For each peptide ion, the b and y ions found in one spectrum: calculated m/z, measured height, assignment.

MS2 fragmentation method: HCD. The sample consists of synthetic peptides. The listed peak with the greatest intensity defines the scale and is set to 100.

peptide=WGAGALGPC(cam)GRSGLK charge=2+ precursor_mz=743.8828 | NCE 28
147.113 / 13 y1
244.108 / 10 b2
315.145 / 5 b3
372.167 / 4 b4
404.250 / 3 y4
443.204 / 16 b5
522.785 / 3 y10²⁺
556.288 / 21 b6
558.303 / 4 y11²⁺
586.814 / 24 y12²⁺
613.309 / 5 b7
617.373 / 4 y6
622.332 / 26 y13²⁺
650.843 / 27 y14²⁺
670.830 / 10 b14²⁺
874.456 / 39 y8
931.478 / 100 y9
1044.562 / 38 y10
1115.599 / 10 y11
1172.620 / 11 y12
1340.653 / 4 b14

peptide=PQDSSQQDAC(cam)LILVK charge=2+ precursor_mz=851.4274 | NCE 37
147.113 / 96 y1
226.119 / 100 b2
246.181 / 83 y2
341.146 / 83 b3
359.265 / 54 y3
428.178 / 30 b4
472.349 / 23 y4
515.210 / 8 b5
585.433 / 7 y5
643.268 / 28 b6
745.464 / 14 y6
771.327 / 17 b7
816.501 / 15 y7
886.354 / 34 b8
931.528 / 7 y8
957.391 / 26 b9
1059.587 / 6 y9
1117.422 / 21 b10
1230.505 / 21 b11
1343.590 / 6 b12
1361.709 / 4 y12
1476.736 / 11 y13

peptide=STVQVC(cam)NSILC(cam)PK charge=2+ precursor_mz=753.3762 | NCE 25
147.113 / 5 y1
189.087 / 13 b2
244.166 / 51 y2
288.155 / 9 b3
404.196 / 53 y3
416.214 / 34 b4
496.239 / 3 y8²⁺
515.282 / 23 b5
517.280 / 21 y4
545.773 / 3 y9²⁺
609.802 / 26 y10²⁺
630.364 / 9 y5
659.336 / 24 y11²⁺
675.313 / 3 b6
717.396 / 14 y6
789.356 / 2 b7
831.439 / 21 y7
876.388 / 3 b8
989.472 / 7 b9
991.470 / 100 y8
1090.538 / 66 y9
1102.556 / 6 b10
1218.597 / 31 y10
1262.587 / 9 b11
1317.665 / 5 y11

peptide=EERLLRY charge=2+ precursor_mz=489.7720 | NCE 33
182.081 / 29 y1
338.182 / 17 y2
360.729 / 33 y5²⁺
399.235 / 83 b6²⁺
415.194 / 8 b3
425.251 / 100 y6²⁺
451.266 / 33 y3
528.278 / 8 b4
564.350 / 29 y4
641.362 / 17 b5